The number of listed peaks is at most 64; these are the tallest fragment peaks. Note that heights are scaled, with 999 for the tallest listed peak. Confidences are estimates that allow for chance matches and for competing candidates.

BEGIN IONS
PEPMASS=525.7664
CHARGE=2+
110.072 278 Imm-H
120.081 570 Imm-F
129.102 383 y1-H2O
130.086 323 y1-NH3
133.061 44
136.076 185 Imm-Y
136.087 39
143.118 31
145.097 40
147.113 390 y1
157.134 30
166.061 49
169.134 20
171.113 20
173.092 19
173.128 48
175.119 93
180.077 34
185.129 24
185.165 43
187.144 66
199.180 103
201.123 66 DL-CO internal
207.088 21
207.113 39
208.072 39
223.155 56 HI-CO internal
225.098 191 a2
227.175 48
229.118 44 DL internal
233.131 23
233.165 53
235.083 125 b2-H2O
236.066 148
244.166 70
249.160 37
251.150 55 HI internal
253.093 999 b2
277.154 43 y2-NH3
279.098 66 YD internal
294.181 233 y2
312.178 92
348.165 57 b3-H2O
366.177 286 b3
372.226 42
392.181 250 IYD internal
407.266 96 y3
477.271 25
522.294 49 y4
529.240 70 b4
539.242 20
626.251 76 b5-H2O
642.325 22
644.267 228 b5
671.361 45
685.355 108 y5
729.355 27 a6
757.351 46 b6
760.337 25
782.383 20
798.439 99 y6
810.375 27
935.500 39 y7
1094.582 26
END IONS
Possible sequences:
#1 DHIYDLFK	near certain, 99%
Mass error: +0.0 ppm | Intensity explained: 78% | Cleavages seen: 7 of 7 | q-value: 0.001 | Source protein: Origin recognition complex subunit 4 (LOC118279897, A0A9R0E3U6) | Position in protein: 40-47 | Taxon: Spodoptera frugiperda | Neutral mass: 1049.518 Da

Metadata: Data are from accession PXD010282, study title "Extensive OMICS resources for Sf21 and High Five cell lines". Species in the dataset: Spodoptera frugiperda and Trichoplusia ni. The peptides result from digestion with trypsin. Charge deconvolution was applied to those fragments whose charge was readable.